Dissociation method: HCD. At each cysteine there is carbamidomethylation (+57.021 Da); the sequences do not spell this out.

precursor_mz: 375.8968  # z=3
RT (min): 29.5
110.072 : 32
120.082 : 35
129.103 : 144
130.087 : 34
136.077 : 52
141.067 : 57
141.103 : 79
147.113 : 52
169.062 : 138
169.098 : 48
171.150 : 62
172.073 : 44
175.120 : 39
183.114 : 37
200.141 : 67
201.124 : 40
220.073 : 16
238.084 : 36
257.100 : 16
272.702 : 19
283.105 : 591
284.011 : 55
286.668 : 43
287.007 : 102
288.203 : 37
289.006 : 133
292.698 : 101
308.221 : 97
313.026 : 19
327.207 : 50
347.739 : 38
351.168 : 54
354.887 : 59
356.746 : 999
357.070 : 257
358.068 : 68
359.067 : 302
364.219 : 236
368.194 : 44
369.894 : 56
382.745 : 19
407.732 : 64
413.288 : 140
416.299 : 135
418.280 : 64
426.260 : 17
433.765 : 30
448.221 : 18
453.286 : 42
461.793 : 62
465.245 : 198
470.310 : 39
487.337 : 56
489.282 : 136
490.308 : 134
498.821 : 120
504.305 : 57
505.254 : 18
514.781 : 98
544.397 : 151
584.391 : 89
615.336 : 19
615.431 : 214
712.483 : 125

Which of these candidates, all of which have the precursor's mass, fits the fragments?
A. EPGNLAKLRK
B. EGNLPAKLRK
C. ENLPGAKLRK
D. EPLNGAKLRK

It's B: EGNLPAKLRK. Matched fragment ions of the b and y series: 7 for A, 11 for B, 7 for C and 7 for D.

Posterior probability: 0.99
Explained peaks:
* 129.103 = y1-H2O
* 130.087 = y1-NH3
* 141.103 = int. PA-CO
* 147.113 = y1
* 169.062 = b2-H2O
* 169.098 = int. PA
* 172.073 = int. GN
* 200.141 = y3-NH3++
* 272.702 = y4++
* 283.105 = b3-H2O
* 308.221 = y5++
* 356.746 = y6++
* 369.894 = parent-H2O+++
* 413.288 = y7++
* 416.299 = y3
* 461.793 = y8-NH3++
* 470.310 = y8++
* 490.308 = y9-NH3++
* 498.821 = y9++
* 544.397 = y4
* 615.431 = y5
* 712.483 = y6